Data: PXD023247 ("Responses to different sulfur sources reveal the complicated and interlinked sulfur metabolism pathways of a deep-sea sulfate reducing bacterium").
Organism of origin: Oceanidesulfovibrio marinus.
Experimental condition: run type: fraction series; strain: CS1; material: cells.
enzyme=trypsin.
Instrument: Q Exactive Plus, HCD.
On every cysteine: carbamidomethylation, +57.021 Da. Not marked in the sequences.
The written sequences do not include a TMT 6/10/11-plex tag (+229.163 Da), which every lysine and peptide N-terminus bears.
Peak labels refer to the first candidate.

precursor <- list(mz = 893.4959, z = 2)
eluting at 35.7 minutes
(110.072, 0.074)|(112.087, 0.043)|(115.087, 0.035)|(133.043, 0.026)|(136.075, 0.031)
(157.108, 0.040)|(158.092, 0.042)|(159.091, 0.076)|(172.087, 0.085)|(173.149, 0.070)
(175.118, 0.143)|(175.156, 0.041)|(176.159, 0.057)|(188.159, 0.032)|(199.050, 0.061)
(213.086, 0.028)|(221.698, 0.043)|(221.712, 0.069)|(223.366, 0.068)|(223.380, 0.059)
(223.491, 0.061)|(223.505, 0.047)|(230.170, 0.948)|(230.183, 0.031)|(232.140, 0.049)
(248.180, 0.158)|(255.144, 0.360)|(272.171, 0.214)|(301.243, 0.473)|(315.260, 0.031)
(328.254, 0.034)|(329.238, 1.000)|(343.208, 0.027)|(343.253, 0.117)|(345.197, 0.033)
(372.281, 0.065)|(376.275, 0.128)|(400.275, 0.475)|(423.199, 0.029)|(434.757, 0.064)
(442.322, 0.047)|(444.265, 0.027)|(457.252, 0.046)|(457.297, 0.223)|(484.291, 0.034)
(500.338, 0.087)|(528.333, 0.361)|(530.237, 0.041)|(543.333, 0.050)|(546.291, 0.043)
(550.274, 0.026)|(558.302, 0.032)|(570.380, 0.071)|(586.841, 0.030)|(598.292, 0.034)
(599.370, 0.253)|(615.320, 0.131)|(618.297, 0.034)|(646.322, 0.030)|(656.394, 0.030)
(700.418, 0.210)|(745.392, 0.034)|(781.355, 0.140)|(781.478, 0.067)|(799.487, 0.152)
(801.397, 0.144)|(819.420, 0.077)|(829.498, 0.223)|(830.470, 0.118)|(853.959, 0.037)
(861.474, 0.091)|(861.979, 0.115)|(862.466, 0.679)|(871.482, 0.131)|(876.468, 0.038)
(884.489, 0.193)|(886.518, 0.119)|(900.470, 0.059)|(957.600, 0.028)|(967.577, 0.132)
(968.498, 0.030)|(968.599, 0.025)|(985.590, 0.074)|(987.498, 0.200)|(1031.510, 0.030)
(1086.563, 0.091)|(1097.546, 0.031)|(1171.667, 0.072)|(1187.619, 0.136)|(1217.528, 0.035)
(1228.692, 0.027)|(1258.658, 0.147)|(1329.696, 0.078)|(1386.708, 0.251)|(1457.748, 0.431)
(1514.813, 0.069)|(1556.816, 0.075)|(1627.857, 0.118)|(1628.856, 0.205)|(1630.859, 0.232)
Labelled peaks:
  112.087 Imm-R-NH3
  157.108 y1-H2O
  158.092 y1-NH3
  159.091 Imm-W
  175.118 y1
  230.170 tag ion
  255.144 y2-NH3
  272.171 y2
  301.243 a1
  329.238 b1
  372.281 a2
  400.275 b2
  457.252 y4
  457.297 b3
  500.338 a4
  528.333 b4
  558.302 y5
  598.292 y6-NH3
  599.370 b5
  615.320 y6
  700.418 b6
  781.478 b7-H2O
  799.487 b7
  801.397 y7
  884.489 prec-H2O(2+)
  886.518 b8
  900.470 y8
  967.577 b9-H2O
  985.590 b9
  987.498 y9
  1086.563 y10
  1171.667 b10
  1187.619 y11
  1228.692 b11
  1258.658 y12
  1329.696 y13
  1386.708 y14
  1457.748 y15
  1514.813 b14
Best match: VAGAATVSVWGTGQPR, probability 99%
Mods: only the fixed ones | Formula: C76[13C]4H129N22[15N]O23 | Bonds covered: 14 of 15 | From protein: GDP-L-fucose synthase (fcl, A0A6P1ZLX3) | Location: 194-209 | Residues the ladder does not order: G13-Q14